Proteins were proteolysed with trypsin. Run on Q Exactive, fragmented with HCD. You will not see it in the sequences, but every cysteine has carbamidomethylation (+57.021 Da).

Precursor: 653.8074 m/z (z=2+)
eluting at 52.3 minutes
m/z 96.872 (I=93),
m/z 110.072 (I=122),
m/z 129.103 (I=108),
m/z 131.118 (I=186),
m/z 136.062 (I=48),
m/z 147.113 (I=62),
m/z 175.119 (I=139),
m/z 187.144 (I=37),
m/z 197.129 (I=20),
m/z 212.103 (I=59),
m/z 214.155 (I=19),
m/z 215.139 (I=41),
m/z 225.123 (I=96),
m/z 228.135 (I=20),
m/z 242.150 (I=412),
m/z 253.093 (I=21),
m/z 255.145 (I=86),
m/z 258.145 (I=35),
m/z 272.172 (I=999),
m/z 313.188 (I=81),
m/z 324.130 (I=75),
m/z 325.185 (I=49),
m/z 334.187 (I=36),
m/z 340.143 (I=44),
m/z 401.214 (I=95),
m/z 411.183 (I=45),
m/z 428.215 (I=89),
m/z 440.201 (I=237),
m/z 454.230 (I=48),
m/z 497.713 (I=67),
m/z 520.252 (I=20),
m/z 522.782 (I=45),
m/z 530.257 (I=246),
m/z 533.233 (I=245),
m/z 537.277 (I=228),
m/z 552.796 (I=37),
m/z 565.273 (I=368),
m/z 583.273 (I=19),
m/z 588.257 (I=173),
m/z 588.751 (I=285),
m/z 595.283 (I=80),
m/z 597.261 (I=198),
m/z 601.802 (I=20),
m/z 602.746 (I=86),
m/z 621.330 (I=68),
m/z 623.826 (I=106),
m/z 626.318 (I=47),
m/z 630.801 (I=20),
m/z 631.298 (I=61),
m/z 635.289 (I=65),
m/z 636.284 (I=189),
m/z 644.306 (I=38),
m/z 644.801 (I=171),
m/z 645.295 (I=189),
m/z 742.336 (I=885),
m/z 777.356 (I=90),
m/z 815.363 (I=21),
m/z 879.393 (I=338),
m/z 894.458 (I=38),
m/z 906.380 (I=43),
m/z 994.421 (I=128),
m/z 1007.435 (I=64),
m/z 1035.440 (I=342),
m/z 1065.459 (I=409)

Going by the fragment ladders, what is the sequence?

The 2+ precursor ion, m/z 653.8074, has neutral mass 1305.600 Da.

y series (read from the C-terminus; start 19.018, water plus a proton):
y1 175.119: +156.101 = R
y2 272.172: +97.053 = P
y3 401.214: +129.042 = E
y4 530.257: +129.043 = E
y6 742.336: +212.079 = a gap (could be D + P, in either order)
y7 879.393: +137.057 = H
y8 994.421: +115.028 = D
y9 1065.459: +71.038 = A
From the last y ion up to MH+: 241.15 = a gap (could be L/I + Q, in either order)

Start at 1.007 (a proton) and follow the b series from the N-terminus:
b2 242.150: +241.143 = a gap (could be L/I + Q, in either order)
b3 313.188: +71.038 = A
b4 428.215: +115.027 = D
b5 565.273: +137.058 = H
b7 777.356: +212.083 = a gap (could be D + P, in either order)
b9 1035.440: +258.084 = maybe E + E
Remainder from the last b ion to MH+ minus water: 253.16 = a gap (could be P + R, in either order)

These steps get as far as <gap 241.143>ADH<gap 212.083>EEPR, leaving the gaps open.

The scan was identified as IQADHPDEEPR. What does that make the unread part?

IQ weighs 241.143, for the gap of 241.143.
PD weighs 212.080, for the gap of 212.083.
Total: 1305.595 Da calculated, 1305.600 Da from the precursor.

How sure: confident, 99%
Peak annotations: y1 (175.119), y2 (272.172), y3 (401.214), y4 (530.257), y6 (742.336), y7 (879.393), y7^2+ (440.201), y8 (994.421), y8^2+ (497.713), y9 (1065.459), y9^2+ (533.233), y10^2+ (597.261), b2 (242.150), b3 (313.188), b4 (428.215), b5 (565.273), b7 (777.356), b9 (1035.440), y2-NH3 (255.145), y10-H2O^2+ (588.257), y10-NH3^2+ (588.751), b2-NH3 (225.123), b4-NH3 (411.183), a2 (214.155), a5 (537.277), precursor-H2O^2+ (644.801), DH internal (253.093), ADH internal (324.130), imm H (110.072)